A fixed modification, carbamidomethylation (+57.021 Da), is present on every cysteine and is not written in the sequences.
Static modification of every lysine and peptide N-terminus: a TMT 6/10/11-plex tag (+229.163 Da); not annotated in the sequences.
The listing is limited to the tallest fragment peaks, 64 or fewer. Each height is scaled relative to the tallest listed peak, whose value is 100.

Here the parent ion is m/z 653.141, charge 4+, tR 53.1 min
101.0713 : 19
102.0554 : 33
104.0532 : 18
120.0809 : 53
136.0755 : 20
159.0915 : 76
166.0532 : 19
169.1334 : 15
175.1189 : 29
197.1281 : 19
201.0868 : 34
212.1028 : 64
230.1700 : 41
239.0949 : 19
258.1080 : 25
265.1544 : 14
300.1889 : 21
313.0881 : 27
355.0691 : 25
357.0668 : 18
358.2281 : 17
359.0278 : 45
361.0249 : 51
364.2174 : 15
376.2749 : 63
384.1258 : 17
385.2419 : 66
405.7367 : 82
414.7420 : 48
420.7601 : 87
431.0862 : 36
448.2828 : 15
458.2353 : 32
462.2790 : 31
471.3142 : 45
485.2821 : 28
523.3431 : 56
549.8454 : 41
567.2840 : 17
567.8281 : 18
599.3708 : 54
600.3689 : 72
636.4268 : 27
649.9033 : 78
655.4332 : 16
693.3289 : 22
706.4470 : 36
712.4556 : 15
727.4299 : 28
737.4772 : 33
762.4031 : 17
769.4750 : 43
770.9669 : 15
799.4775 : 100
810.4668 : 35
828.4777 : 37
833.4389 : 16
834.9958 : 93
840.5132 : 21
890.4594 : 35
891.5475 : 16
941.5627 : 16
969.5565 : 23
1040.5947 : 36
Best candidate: QIQQTLAGEIVTGILKPGER
Confidence: 99%
Chemical formula: C110[13C]8H203N29[15N]2O34
Theoretical neutral mass: 2608.5318 Da
Explained intensity: 40%
Protein match: Phosphonate metabolism transcriptional regulator PhnF (phnF, A0A6P1ZIZ9)
Position in protein: 14-33
Fragment matches:
101.0713  imm(Q)
102.0554  imm(E)
175.1189  y1
230.1700  whole tag
258.1080  int. AGE
358.2281  b1
385.2419  int. TGIL
458.2353  y4
471.3142  b2
549.8454  y8++
599.3708  b3
600.3689  y9++
649.9033  y10++
706.4470  y11++
727.4299  b4
770.9669  y12++
799.4775  y13++
810.4668  b5-H2O
828.4777  b5
834.9958  y14++
941.5627  b6

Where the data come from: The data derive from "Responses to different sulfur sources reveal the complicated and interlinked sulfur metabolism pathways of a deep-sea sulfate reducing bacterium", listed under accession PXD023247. Derived from Oceanidesulfovibrio marinus. The sample: run type: fraction series; strain: CS1; material: cells. The protein sample was treated with trypsin for digestion. The fragmentation method was HCD, and the measurements were made on Q Exactive Plus.